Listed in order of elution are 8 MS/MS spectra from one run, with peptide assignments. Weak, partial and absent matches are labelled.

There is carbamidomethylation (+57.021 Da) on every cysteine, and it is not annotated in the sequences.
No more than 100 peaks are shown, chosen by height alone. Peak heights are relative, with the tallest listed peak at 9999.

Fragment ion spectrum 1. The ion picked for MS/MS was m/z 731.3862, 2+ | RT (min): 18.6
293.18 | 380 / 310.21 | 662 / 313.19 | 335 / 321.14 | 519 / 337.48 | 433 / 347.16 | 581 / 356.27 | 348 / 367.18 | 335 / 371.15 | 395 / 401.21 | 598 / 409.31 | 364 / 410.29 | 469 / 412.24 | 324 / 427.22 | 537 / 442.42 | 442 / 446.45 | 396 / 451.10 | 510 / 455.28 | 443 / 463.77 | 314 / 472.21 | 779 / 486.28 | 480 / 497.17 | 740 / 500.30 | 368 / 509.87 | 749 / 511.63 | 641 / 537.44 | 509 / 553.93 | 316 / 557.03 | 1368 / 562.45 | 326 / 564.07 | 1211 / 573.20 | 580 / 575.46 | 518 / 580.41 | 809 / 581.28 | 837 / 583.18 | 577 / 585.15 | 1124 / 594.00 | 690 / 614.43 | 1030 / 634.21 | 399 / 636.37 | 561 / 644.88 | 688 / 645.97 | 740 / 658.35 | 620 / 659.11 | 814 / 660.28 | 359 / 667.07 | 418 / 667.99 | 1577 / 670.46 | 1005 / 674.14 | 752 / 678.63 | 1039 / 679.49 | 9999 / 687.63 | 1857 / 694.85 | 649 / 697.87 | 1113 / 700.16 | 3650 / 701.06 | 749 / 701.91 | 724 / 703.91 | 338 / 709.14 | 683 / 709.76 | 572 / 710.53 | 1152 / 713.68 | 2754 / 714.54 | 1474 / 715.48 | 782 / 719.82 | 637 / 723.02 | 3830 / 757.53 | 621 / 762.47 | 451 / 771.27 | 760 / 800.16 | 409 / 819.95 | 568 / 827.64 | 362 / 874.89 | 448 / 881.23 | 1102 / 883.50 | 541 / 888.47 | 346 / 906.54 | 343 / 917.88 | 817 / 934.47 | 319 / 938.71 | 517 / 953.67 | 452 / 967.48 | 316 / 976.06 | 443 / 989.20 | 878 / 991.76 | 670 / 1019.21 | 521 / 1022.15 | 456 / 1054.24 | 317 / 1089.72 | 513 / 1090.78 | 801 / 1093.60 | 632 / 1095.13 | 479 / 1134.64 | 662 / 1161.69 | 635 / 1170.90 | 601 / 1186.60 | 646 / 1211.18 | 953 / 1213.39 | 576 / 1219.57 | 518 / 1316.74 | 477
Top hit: unknown

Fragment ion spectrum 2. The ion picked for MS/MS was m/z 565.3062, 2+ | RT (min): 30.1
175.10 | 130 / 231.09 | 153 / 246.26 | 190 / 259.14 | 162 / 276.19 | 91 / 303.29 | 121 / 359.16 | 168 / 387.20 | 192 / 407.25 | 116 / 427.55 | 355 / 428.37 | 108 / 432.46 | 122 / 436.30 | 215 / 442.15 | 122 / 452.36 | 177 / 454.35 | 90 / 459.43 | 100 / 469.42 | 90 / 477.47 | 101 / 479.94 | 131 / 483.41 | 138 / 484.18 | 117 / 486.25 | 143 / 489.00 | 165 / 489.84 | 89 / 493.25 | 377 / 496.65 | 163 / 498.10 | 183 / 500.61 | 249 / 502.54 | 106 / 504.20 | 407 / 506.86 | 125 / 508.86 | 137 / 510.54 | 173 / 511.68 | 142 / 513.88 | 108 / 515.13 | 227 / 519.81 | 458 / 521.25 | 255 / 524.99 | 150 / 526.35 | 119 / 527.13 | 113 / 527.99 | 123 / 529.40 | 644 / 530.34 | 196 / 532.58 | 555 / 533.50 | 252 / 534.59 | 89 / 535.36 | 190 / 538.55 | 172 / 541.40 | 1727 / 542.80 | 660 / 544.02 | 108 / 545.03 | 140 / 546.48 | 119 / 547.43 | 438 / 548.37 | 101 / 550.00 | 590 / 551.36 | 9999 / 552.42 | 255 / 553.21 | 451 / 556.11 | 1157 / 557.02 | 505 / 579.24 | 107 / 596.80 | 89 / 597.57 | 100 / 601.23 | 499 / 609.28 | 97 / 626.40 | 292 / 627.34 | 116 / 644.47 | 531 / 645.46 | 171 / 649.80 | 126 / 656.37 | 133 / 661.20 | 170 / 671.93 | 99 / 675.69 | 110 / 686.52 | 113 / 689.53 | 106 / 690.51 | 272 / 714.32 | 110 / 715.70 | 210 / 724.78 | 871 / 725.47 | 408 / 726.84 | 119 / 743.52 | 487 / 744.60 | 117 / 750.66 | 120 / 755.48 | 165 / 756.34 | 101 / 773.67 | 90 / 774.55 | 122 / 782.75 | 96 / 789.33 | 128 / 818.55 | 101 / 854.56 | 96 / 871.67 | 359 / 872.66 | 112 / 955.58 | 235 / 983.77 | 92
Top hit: none found

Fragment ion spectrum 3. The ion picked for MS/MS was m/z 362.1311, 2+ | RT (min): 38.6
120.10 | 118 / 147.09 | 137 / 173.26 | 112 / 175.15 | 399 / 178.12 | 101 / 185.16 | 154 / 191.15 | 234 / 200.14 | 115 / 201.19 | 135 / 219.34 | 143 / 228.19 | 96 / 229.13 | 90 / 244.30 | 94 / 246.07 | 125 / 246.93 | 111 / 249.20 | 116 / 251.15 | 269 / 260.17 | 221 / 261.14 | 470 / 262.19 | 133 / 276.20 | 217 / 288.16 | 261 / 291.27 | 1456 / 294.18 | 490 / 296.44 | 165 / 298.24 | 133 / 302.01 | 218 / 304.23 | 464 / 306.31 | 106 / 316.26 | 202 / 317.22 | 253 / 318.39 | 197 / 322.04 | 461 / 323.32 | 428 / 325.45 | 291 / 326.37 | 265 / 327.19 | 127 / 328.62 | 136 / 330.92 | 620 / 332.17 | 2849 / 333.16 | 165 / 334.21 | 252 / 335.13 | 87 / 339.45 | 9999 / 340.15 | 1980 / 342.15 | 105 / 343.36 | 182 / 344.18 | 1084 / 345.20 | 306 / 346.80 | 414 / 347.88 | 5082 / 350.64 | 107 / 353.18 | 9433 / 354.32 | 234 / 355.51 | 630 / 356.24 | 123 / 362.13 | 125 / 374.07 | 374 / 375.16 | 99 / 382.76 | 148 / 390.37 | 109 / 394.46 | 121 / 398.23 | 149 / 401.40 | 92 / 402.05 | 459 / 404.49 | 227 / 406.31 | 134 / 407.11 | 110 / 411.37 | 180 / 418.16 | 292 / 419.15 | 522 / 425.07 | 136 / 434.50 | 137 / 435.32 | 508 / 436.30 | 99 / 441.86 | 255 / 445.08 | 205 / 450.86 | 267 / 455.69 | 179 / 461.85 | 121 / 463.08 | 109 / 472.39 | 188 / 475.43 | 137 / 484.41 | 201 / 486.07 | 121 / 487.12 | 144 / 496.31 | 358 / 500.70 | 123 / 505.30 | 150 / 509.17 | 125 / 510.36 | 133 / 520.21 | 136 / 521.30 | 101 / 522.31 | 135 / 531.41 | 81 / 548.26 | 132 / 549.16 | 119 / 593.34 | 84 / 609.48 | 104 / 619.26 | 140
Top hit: no reliable match

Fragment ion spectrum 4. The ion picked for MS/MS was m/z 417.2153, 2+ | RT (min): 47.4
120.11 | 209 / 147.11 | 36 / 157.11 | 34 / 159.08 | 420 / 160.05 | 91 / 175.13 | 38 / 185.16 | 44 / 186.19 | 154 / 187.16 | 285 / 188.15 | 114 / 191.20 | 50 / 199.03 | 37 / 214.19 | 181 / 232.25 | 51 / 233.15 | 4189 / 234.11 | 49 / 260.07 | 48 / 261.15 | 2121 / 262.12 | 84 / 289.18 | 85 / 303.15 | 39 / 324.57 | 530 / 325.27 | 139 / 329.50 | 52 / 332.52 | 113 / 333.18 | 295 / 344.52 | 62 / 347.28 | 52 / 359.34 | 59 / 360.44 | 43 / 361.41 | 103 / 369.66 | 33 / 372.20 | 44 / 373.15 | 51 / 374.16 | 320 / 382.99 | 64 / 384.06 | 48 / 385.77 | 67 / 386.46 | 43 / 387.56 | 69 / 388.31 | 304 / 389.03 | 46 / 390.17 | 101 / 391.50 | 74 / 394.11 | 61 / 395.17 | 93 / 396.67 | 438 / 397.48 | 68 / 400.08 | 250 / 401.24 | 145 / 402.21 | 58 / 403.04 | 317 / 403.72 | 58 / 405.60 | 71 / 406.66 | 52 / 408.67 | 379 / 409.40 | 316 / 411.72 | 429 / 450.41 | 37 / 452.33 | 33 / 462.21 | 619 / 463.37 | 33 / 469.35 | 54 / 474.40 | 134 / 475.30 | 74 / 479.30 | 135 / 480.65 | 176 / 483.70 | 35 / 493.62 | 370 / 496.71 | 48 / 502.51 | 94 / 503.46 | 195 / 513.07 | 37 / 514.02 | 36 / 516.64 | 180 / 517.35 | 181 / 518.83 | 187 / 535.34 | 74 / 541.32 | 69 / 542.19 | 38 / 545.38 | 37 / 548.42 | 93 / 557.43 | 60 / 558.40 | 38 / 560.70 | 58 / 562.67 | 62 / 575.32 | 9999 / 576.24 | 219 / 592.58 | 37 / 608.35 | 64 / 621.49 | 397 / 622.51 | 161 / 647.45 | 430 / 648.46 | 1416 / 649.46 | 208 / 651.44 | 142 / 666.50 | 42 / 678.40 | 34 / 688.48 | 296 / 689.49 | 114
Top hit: no reliable match

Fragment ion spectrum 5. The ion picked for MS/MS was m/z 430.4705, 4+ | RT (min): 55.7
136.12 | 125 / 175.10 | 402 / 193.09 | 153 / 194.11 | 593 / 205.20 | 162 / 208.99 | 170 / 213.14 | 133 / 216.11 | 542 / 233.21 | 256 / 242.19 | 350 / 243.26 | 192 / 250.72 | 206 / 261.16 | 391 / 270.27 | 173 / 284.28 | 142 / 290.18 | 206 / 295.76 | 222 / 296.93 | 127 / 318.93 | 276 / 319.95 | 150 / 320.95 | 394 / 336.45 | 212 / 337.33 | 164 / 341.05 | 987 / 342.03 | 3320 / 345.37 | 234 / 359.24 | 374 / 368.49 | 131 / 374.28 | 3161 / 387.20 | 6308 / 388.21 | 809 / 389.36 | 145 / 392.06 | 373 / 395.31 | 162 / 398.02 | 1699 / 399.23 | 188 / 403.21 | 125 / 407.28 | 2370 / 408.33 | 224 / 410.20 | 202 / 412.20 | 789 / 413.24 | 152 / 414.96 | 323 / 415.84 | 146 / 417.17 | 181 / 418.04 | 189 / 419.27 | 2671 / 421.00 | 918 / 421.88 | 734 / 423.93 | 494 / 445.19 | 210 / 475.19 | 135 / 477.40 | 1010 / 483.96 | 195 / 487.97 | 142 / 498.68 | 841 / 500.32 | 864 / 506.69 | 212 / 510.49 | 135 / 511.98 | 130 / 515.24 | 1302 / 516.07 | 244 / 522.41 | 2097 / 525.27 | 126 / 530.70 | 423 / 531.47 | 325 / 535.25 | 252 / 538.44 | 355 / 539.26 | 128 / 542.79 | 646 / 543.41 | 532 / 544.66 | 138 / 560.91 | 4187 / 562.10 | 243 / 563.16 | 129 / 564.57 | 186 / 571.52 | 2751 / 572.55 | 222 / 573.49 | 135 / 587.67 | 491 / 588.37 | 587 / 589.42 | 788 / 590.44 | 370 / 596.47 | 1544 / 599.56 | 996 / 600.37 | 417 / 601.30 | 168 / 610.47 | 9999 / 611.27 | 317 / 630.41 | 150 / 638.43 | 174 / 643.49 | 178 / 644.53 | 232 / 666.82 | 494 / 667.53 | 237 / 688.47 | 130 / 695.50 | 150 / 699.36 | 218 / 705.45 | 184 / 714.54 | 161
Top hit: unidentified

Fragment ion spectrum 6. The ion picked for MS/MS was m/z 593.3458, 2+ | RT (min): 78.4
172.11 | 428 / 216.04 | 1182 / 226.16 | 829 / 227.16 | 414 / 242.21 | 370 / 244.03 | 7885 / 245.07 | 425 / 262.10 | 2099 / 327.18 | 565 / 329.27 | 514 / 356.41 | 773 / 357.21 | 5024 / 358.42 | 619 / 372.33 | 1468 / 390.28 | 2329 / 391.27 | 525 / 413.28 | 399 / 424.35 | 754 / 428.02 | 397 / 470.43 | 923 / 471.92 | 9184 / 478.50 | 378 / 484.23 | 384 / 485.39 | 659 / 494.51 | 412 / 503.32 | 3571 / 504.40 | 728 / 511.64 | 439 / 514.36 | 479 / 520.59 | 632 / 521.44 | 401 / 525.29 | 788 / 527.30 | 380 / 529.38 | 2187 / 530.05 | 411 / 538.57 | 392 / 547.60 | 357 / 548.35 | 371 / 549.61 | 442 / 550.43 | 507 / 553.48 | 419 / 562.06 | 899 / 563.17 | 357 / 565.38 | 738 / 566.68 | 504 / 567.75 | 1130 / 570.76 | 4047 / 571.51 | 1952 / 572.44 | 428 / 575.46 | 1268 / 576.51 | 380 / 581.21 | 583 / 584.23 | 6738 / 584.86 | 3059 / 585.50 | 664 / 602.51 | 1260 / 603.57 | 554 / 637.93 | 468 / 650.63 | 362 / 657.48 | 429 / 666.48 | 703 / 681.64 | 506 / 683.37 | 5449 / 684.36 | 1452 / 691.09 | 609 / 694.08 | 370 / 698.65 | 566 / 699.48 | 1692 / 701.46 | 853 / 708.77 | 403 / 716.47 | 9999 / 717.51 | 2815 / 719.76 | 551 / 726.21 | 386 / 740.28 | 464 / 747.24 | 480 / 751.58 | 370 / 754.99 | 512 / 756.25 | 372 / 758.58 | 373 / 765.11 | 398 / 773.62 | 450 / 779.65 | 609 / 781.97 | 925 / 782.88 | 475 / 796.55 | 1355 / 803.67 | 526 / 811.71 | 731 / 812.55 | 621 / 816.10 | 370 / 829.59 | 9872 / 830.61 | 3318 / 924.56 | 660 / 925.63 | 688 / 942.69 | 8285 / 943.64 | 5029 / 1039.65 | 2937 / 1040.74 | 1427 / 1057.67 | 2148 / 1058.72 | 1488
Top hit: QDKLVDINIK [90%]
Fragment assignments: 602.51 (y5), 701.46 (y6), 942.69 (y8), 471.92 (y8²⁺), 1057.67 (y9), 529.38 (y9²⁺), 244.03 (b2), 372.33 (b3), 485.39 (b4), 699.48 (b6), 1039.65 (b9), 242.21 (y2-H2O), 470.43 (y4-NH3), 796.55 (y7-H2O), 924.56 (y8-H2O), 925.63 (y8-NH3), 226.16 (b2-H2O), 216.04 (a2), 603.57 (y5+i), 943.64 (y8+i), 1040.74 (b9+i), 1058.72 (y9+i)

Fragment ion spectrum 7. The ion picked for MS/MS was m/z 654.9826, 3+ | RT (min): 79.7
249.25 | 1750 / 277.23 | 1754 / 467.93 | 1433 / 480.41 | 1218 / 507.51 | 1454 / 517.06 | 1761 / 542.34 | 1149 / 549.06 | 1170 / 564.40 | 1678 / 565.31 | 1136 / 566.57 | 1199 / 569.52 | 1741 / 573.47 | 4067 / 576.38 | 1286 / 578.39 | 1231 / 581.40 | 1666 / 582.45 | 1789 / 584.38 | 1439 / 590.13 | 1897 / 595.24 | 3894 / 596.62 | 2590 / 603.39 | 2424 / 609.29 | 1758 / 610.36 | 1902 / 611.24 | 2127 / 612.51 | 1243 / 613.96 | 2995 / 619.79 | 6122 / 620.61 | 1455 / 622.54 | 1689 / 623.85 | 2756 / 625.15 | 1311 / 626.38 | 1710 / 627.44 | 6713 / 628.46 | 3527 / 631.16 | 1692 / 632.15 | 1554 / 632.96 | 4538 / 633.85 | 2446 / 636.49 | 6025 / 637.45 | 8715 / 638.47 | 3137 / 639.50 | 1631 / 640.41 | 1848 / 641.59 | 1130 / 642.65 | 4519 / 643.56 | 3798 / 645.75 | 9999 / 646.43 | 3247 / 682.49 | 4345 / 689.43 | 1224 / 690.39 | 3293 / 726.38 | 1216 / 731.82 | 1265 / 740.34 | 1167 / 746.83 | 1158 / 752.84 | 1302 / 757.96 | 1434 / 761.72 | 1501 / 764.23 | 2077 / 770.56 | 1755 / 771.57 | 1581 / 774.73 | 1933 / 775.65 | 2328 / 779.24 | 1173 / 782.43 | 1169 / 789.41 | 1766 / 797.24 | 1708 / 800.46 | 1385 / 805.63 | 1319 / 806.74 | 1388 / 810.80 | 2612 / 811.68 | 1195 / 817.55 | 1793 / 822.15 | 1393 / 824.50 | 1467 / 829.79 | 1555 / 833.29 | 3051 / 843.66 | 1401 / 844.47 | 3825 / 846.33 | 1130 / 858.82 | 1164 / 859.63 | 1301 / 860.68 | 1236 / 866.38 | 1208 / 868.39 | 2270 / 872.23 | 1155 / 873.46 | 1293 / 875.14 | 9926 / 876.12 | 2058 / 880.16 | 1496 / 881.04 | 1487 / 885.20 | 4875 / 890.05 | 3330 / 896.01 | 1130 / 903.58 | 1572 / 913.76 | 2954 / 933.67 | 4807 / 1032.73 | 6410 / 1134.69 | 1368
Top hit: no confident match

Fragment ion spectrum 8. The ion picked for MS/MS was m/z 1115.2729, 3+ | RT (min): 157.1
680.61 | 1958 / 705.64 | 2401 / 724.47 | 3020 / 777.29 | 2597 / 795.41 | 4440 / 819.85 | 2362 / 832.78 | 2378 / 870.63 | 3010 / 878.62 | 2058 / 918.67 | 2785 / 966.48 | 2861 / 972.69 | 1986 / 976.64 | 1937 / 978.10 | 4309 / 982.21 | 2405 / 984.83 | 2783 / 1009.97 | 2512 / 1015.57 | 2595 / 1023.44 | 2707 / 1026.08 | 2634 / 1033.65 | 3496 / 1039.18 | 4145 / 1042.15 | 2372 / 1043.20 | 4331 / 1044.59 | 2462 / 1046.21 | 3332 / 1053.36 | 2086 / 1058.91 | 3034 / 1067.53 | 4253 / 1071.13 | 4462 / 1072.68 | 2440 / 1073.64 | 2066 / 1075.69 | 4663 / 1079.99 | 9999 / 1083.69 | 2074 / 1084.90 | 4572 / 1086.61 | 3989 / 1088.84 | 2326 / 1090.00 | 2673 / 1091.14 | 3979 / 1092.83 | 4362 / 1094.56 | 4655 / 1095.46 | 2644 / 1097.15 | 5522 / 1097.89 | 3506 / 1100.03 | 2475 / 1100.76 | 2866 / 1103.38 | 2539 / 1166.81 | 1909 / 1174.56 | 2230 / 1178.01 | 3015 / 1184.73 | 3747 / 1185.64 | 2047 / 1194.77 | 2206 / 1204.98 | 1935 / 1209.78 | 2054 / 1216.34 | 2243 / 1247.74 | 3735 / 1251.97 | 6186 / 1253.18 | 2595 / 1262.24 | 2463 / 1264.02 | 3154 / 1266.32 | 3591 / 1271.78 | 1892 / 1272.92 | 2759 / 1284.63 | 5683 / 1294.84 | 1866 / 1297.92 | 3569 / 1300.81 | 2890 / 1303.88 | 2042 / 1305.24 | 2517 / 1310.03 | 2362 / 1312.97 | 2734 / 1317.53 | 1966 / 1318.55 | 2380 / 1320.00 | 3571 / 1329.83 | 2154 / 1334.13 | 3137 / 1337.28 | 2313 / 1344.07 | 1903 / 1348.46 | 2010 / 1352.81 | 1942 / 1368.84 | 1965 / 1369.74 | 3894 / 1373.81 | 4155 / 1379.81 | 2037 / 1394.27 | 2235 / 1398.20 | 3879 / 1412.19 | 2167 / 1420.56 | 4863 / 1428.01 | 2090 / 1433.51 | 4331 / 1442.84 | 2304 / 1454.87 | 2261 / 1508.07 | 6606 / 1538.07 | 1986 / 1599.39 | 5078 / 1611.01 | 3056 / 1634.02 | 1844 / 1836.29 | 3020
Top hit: unknown

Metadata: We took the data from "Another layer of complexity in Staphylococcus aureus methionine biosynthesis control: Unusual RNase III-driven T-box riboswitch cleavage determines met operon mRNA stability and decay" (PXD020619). Sample organism: Staphylococcus aureus subsp. aureus str. Newman. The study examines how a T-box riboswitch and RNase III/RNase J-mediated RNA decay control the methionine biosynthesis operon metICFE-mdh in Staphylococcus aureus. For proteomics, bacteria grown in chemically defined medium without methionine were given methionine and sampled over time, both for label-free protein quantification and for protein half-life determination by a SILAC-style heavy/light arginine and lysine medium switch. Conditions of this sample: strain: Newman; material: cells; medium: chemically defined medium without methionine; treatment: methionine addition after methionine deprivation; dose: 10 mM methionine; time: 60 min after methionine addition; method: Orbitrap Elite, label-free. Digestion of the proteins employed trypsin. Fragmented using CID. MS2 resolution: low (0.5 m/z tolerance).